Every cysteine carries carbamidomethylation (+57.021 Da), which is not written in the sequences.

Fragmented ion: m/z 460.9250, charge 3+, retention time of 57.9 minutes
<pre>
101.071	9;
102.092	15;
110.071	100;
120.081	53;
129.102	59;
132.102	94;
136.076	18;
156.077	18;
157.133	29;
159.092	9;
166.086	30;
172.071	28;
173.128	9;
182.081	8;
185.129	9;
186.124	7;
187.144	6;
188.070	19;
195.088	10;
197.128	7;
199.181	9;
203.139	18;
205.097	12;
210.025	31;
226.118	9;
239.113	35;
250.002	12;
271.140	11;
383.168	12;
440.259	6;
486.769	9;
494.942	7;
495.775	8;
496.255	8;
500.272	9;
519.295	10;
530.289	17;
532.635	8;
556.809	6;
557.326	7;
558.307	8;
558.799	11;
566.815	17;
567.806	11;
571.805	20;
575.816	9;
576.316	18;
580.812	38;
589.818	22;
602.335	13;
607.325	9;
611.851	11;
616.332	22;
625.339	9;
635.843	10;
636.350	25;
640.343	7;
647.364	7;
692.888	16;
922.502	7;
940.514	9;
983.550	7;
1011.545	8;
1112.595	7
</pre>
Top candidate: HTGSLPRIQSTAL (prob. 99%)
Modifications: none; Elemental formula: C59H101N19O19; Monoisotopic mass: 1379.7521 Da; Precursor error: +0.8 ppm; Bond coverage: 6 of 12; Species: Homo sapiens; Neutral mass: 1379.753 Da
Explained peaks:
<pre>
101.071	9 (imm. Q);
102.092	15 (none);
110.071	100 (imm. H);
120.081	53 (none);
129.102	59 (none);
132.102	94 (y1);
136.076	18 (none);
156.077	18 (none);
157.133	29 (none);
159.092	9 (none);
166.086	30 (none);
172.071	28 (none);
173.128	9 (none);
182.081	8 (none);
185.129	9 (y2-H2O);
186.124	7 (none);
187.144	6 (none);
188.070	19 (none);
195.088	10 (none);
197.128	7 (none);
199.181	9 (none);
203.139	18 (y2);
205.097	12 (none);
210.025	31 (none);
226.118	9 (none);
239.113	35 (b2);
250.002	12 (none);
271.140	11 (none);
383.168	12 (b4);
440.259	6 (none);
486.769	9 (b9-H2O^2+);
494.942	7 (none);
495.775	8 (b9^2+);
496.255	8 (b5);
500.272	9 (none);
519.295	10 (none);
530.289	17 (b10-H2O^2+);
532.635	8 (none);
556.809	6 (none);
557.326	7 (none);
558.307	8 (none);
558.799	11 (none);
566.815	17 (none);
567.806	11 (none);
571.805	20 (none);
575.816	9 (none);
576.316	18 (none);
580.812	38 (b11-H2O^2+);
589.818	22 (b11^2+);
602.335	13 (none);
607.325	9 (none);
611.851	11 (none);
616.332	22 (b12-H2O^2+);
625.339	9 (b12^2+);
635.843	10 (none);
636.350	25 (none);
640.343	7 (none);
647.364	7 (none);
692.888	16 (none);
922.502	7 (none);
940.514	9 (none);
983.550	7 (none);
1011.545	8 (none);
1112.595	7 (none)
</pre>

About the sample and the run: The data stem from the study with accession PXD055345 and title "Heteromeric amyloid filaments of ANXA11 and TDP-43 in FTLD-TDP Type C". The sample material stems from Homo sapiens. Sarkosyl-insoluble filaments, HFIP disassembly, urea, reduction/alkylation, chymotrypsin digestion, STAGE-tip fractionation (5-60% MeCN), nanoLC C18, Q Exactive Plus, DDA top15. Digestion enzyme: chymotrypsin. Instrument: Q Exactive Plus, HCD.